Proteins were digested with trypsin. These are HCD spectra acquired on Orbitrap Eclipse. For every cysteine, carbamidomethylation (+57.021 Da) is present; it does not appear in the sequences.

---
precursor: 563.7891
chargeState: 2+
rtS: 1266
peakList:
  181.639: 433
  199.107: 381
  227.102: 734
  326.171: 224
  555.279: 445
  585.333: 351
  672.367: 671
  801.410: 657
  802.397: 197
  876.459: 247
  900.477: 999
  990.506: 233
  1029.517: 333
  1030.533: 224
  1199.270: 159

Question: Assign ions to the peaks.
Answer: 900.477 [y8] | 227.102 [b2] | 672.367 [y6] | 801.410 [y7] | 555.279 [p-NH3 2+] | 199.107 [a2] | 585.333 [y5] | 1029.517 [y9] | 326.171 [b3]

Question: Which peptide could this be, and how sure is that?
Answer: PEVESPELAR 99%

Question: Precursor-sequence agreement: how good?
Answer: Expected m/z 563.7906; deviation -2.6 ppm.

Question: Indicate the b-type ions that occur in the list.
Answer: b2 and b3.